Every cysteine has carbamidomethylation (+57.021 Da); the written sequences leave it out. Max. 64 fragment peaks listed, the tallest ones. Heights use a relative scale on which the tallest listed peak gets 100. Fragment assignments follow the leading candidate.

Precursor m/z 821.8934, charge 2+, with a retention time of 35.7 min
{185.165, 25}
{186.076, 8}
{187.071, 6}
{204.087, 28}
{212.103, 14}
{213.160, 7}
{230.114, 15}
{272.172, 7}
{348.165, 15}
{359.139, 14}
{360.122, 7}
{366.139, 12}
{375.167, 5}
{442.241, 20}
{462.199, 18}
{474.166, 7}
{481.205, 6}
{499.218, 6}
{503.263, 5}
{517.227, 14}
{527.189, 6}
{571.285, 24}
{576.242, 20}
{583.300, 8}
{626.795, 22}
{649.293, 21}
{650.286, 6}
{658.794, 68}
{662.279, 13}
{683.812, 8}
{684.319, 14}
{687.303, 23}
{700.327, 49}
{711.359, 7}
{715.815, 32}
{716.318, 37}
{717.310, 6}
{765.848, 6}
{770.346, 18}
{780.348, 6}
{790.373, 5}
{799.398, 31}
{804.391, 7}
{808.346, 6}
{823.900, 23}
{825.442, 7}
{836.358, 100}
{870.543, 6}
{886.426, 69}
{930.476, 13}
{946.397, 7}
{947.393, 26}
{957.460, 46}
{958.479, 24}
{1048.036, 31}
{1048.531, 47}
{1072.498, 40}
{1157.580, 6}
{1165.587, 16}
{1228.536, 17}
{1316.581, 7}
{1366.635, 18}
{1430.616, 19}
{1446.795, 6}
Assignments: {"442.241": "y4", "700.327": "y6", "799.398": "y7", "886.426": "y8", "957.460": "y9", "1316.581": "y12", "658.794": "y12++", "687.303": "y13++", "1430.616": "y14", "715.815": "y14++", "213.160": "b2", "571.285": "b6", "1072.498": "b11", "626.795": "y12-CH4SO++", "650.286": "y12-NH3++", "683.812": "y14-CH4SO++", "185.165": "a2", "212.103": "int. GGP", "359.139": "int. GGPM[Oxidation]", "360.122": "int. PM[Oxidation]D", "716.318": "y14++ isotope"}
First choice: LVGGPM[Oxidation]DASVEEE[Dehydrated]GVR (prob. 75%) / LVGGPM[Oxidation]DASVEE[Dehydrated]EGVR (prob. 5%)
The fragments leave the site open.
Protein: Cystatin-C (CST3, P01034)

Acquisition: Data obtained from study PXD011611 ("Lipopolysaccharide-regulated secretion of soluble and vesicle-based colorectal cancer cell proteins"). The origin of the sample is Homo sapiens. Proteolysis: trypsin. Mass spectrometer Q Exactive, fragmentation HCD.